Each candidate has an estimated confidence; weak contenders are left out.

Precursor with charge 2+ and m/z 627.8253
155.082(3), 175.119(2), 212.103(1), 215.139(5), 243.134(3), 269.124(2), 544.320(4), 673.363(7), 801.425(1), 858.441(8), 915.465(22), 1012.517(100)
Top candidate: LEPGGGAEAQAVR, probability 0.99
Mods: none | Formula: C52H87N17O19 | Share of listed intensity explained: 100% | Taxon: Mus musculus | Residues the ladder does not order: L1-E2, G6-A7, A9-V12
Peak assignments:
175.119,y1
544.320,y5
673.363,y6
801.425,y8
858.441,y9
915.465,y10
1012.517,y11
243.134,b2
215.139,a2
155.082,int PG
212.103,int PGG
269.124,int PGGG

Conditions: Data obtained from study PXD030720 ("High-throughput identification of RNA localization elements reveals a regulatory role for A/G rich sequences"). Organism of origin: Mus musculus. Desthiobiotinylated in vitro transcribed RNA probes on streptavidin beads incubated with differentiated CAD or N2a cell lysate; eluates TCA-precipitated, microwave-assisted trypsin digestion; nanoAcquity UPLC with Q Exactive, HCD; MaxQuant label-free. Recorded for this sample: material: RNA pull-down eluate from differentiated neuronal cell lysate; extract: desthiobiotinylated RNA affinity purification. Protein digestion was performed with trypsin. The data come from Q Exactive HF. The software merged each recognised isotope cluster into one peak at charge 1.